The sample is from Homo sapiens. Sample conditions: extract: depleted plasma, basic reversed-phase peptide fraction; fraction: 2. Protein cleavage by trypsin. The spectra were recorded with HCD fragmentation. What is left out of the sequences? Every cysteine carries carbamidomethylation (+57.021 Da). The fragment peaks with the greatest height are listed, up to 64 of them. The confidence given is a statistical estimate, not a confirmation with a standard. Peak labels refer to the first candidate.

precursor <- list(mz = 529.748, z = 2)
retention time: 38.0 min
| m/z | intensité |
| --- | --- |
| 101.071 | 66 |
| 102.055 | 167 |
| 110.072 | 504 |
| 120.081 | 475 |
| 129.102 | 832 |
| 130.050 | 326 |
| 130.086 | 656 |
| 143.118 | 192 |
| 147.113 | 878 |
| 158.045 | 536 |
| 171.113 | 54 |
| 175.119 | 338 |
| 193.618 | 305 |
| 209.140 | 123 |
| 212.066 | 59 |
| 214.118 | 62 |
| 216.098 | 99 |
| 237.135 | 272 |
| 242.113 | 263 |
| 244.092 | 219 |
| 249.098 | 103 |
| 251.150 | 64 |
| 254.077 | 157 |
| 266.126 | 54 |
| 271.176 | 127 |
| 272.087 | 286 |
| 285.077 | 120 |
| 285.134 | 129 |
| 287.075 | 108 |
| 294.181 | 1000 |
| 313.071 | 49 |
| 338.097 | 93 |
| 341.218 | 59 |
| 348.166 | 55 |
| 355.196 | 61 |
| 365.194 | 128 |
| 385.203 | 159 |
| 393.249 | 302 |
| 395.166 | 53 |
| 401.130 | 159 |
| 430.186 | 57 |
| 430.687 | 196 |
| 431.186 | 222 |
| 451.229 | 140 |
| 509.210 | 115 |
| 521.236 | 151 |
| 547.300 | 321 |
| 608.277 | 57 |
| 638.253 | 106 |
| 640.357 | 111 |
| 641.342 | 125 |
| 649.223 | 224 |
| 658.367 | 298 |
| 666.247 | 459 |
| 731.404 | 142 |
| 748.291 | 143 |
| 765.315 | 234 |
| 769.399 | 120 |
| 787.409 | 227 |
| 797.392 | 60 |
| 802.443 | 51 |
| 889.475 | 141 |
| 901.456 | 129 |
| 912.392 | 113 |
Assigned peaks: 101.071 immonium Q | 102.055 immonium E | 110.072 immonium H | 120.081 immonium F | 129.102 y1-H2O | 130.050 a1 | 130.086 y1-NH3 | 147.113 y1 | 158.045 b1 | 209.140 internal HV-CO | 237.135 internal HV | 244.092 a2 | 254.077 b2-H2O | 266.126 internal QH | 272.087 b2 | 294.181 y2 | 365.194 internal QHV | 385.203 y6-H2O++ | 393.249 y3 | 395.166 internal EQH | 401.130 b3 | 451.229 y7++ | 509.210 internal NEQH | 521.236 p-NH3++ | 638.253 a5 | 641.342 y5-NH3 | 649.223 b5-NH3 | 658.367 y5 | 666.247 b5 | 748.291 b6-NH3 | 765.315 b6 | 769.399 y6-H2O | 787.409 y6 | 901.456 y7
Putative peptide: (+42.01)-DNEQHVFK
Confidence: near certain, 99%
Theoretical neutral mass: 1057.4829 Da
Bonds covered: 6 of 7
Source protein: Complement factor B (CFB, P00751)
Position in protein: 447-454
Observed mass: 1057.481 Da